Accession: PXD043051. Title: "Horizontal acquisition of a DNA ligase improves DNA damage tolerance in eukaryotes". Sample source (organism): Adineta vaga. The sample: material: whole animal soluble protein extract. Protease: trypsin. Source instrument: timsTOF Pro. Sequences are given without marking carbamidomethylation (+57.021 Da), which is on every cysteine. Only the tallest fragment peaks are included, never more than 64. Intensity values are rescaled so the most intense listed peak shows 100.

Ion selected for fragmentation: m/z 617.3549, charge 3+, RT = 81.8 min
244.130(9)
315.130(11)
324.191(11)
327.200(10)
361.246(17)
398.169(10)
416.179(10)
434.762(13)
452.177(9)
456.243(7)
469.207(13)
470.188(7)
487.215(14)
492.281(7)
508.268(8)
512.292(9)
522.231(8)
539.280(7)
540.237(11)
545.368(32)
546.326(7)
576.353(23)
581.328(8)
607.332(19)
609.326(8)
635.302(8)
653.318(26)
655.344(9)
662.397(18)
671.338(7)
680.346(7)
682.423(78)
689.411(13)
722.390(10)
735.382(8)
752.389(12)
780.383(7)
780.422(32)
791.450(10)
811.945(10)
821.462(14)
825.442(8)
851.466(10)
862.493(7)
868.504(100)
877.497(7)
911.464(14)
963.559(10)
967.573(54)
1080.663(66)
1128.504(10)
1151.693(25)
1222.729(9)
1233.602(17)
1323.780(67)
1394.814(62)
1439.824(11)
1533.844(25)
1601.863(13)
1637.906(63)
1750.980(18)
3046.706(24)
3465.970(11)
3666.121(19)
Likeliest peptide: VLNEATAALVWHAITLK
Confidence in the match: confident
Not ruled out: n/a
Modifications: none
Mass error: -1.8 ppm
Cleavages seen: 13 of 16
Measured neutral mass: 1849.043 Da
Order not shown by the fragments: A13-I14, T15-K17
Fragment ions:
mz,ion
361.246,y3
545.368,y5
682.423,y6
868.504,y7
434.762,y7(2+)
967.573,y8
1080.663,y9
1151.693,y10
576.353,y10(2+)
1222.729,y11
1323.780,y12
662.397,y12(2+)
1394.814,y13
1637.906,y15
1750.980,y16
327.200,b3
456.243,b4
851.466,y7-NH3
689.411,y13-NH3(2+)
752.389,b8-H2O
680.346,b13-NH3(2+)
244.130,int ATA
315.130,int NEA
416.179,int NEAT
508.268,int WHAI